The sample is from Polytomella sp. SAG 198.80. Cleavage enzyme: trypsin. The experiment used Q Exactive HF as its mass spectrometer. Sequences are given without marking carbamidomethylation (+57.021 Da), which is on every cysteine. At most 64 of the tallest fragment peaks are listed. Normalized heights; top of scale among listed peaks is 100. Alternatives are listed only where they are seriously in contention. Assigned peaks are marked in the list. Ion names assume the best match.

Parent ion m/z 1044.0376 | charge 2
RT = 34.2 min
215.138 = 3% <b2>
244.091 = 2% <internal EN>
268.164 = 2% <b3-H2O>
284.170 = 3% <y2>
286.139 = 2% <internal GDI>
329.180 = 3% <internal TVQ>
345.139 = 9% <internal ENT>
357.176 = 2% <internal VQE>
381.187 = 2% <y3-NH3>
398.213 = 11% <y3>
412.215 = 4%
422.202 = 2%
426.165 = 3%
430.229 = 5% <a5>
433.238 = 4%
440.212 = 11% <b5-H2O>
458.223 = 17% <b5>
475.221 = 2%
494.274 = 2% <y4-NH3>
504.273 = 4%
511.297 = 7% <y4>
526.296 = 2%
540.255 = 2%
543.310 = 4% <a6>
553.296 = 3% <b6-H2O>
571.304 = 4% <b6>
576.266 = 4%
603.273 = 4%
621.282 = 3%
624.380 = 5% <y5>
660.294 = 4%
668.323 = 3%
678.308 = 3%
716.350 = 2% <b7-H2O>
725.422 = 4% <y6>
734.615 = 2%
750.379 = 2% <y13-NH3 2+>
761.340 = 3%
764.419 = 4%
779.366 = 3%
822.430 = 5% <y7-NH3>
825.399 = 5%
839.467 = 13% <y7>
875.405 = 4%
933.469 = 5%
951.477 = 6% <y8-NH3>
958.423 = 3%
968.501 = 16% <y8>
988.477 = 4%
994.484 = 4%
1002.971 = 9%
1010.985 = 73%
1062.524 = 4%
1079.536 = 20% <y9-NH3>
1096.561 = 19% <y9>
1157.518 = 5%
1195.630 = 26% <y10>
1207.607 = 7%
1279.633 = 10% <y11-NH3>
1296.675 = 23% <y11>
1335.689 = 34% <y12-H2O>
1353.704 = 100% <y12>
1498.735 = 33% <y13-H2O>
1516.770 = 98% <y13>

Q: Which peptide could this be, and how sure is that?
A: ITAGDIYGTVQENTLINHK (99%)

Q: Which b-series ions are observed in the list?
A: b2, b5 and b6.

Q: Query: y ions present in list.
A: y2, y3, y4, y5, y6, y7, y8, y9, y10, y11, y12 and y13.

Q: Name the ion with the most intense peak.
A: It is y12 at m/z 1353.704: the last 12 residues (GTVQENTLINHK), charge 1+.

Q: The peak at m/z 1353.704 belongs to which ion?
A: That peak, m/z 1353.704, is y12: the last 12 residues (GTVQENTLINHK), charge 1+.